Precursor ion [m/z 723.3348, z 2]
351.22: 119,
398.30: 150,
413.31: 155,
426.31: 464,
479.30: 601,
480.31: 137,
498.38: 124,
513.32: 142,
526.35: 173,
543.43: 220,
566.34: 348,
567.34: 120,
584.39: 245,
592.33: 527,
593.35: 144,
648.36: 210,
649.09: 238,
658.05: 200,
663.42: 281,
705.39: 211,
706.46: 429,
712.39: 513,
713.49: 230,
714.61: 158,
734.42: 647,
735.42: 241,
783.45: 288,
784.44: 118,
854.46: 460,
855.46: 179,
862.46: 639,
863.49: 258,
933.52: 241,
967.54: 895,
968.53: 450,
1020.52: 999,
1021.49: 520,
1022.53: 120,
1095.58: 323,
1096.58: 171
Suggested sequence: DNPVSAQAAIQAM(+15.99)N
Confidence: 0.75
Other possibilities: DNPVSAQAAIQSMN, 0.10
The evidence is split between these peptides.
Observed mass: 1444.655 Da
Peak identities for the first candidate:
| m/z | ion |
|---|---|
| 351.22 | y3 |
| 398.30 | a4 |
| 426.31 | b4 |
| 479.30 | y4 |
| 480.31 | y4+i |
| 513.32 | b5 |
| 566.34 | b6-18 |
| 584.39 | b6 |
| 592.33 | y5 |
| 593.35 | y5+i |
| 663.42 | y6 |
| 712.39 | b7 |
| 713.49 | b7+i |
| 734.42 | y7 |
| 735.42 | y7+i |
| 783.45 | b8 |
| 784.44 | b8+i |
| 854.46 | b9 |
| 855.46 | b9+i |
| 862.46 | y8 |
| 863.49 | y8+i |
| 933.52 | y9 |
| 967.54 | b10 |
| 968.53 | b10+i |
| 1020.52 | y10 |
| 1021.49 | y10+i |
| 1095.58 | b11 |
| 1096.58 | b11+i |

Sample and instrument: Taxonomy: Homo sapiens. GFP-trap immunoprecipitation of GFP-CELF1, SDS-PAGE gel excision (50-120 kDa), trypsin or chymotrypsin digestion; nano-LC C18 45 min gradient, Orbitrap Fusion Lumos DDA top 30, CID ion trap MS/MS; Mascot search with phospho and GlyGly modifications. Sample details: strain: MCF-10A; material: cells, GFP-CELF1 immunoprecipitate gel band; genotype: overexpression of GFP-tagged wild-type CELF1; extract: chymotrypsin digest. Proteins were proteolysed with chymotrypsin. Spectra from Orbitrap Fusion Lumos, fragmentation method CID. Fragment masses are of low resolution, good to about 0.5 m/z.